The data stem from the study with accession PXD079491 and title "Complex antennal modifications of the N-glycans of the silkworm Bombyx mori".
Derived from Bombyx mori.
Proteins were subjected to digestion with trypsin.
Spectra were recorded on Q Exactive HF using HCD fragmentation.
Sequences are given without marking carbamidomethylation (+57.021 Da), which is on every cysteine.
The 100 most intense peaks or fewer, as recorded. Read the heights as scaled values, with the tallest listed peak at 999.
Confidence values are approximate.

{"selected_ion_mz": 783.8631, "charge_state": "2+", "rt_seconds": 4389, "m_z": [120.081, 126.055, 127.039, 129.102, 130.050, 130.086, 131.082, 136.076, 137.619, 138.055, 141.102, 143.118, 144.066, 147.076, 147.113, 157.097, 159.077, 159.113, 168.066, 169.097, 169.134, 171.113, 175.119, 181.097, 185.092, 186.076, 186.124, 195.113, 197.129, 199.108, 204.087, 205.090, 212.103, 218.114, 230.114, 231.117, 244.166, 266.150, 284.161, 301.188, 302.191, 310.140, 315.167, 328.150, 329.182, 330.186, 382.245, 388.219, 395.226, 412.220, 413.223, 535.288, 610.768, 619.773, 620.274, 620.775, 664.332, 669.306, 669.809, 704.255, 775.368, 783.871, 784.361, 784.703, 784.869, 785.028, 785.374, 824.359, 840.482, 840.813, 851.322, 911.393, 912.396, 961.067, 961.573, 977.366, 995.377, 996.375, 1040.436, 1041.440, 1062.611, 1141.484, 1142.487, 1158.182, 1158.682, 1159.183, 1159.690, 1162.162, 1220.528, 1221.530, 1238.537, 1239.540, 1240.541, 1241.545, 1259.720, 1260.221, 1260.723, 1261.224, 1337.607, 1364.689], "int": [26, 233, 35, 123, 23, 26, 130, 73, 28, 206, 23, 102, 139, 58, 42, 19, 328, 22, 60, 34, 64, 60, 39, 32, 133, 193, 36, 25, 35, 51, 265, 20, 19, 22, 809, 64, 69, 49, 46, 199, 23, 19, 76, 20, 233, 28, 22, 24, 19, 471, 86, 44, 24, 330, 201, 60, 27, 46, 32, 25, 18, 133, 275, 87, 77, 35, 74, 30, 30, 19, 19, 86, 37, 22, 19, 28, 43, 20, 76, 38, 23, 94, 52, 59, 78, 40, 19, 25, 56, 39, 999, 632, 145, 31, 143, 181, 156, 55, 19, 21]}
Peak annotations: y1 +K (147.113); y2 +P (244.166); y4 +GS (388.219); y5 +F (535.288); y6 +E (664.332); y7 +C (824.359); y8 +S (911.393); y9 +E (1040.436); y10 +T (1141.484); y11 +P (1238.537); y11^2+ (619.773); y12 +V (1337.607); y12^2+ (669.306); b2 +SA (159.077); b3 +A (230.114); b4 +V (329.182); y1-18 (129.102); y1-17 (130.086); y11-18 (1220.528); y11-18^2+ (610.768); b3-18 (212.103); a2 (131.082); a4 (301.188); int AV-28 (143.118); int SP-28 (157.097); int VP-28 (169.134); int AV (171.113); int PT-18 (181.097); int SP (185.092); int VP (197.129); int PT (199.108); int PTE-18 (310.140); int PTE (328.150); int PTESCE (704.255); imm(F) (120.081); b3 M+1 (231.117); a4 M+1 (302.191); b4 M+1 (330.186); y11^2+ M+1 (620.274); y11^2+ M+2 (620.775); y12^2+ M+1 (669.809); y8 M+1 (912.396); y9 M+1 (1041.440); y10 M+1 (1142.487); y11-18 M+1 (1221.530); y11 M+1 (1239.540); y11 M+2 (1240.541); y11 M+3 (1241.545)
Top hit: SAAVPTESCEFGSPK
Posterior probability: 0.99
Modifications: only the fixed ones; Calculated mass: 1565.7032 Da; Precursor mass error: +5.4 ppm; Bonds covered: 12 of 14; Protein match: Phosphate carrier protein, mitochondrial (733022, Q1HPL2); Location: 41-55; Species: Bombyx mori; Peptide ends: one end was not made by the enzyme